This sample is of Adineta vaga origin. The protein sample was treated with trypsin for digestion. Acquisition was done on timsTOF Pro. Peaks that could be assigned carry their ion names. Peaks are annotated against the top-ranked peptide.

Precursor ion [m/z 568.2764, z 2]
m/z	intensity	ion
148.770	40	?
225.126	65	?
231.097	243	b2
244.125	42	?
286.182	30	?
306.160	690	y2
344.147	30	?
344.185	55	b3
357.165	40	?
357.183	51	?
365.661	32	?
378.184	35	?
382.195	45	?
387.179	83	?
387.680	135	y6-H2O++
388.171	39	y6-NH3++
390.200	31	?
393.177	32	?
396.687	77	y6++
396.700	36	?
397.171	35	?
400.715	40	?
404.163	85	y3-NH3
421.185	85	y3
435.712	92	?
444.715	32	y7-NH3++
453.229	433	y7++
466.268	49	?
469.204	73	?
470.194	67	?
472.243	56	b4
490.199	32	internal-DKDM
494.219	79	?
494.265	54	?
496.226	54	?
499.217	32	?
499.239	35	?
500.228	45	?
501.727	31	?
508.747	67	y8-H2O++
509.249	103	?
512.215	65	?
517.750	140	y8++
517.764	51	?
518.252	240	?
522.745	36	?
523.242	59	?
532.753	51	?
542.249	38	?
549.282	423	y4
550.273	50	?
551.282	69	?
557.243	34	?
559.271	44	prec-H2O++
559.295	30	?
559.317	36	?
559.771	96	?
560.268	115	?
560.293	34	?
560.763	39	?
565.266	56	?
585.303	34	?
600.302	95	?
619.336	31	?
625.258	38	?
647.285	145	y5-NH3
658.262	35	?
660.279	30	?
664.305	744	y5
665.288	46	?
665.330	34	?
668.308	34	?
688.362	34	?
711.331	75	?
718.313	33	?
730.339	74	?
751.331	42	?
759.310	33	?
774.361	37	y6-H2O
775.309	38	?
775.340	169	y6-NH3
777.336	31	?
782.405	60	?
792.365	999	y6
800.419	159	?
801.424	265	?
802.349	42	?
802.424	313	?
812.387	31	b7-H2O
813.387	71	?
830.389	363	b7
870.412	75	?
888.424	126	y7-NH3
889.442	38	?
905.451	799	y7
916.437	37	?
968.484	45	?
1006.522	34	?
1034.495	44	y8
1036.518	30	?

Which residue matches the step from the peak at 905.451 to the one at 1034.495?
The observed gap, 129.044, agrees with the residue mass of glutamate (E), 129.043.

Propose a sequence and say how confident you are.
TELQDKDMR
Confidence: 99%
Competing matches: none

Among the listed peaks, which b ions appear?
b2, b3, b4 and b7.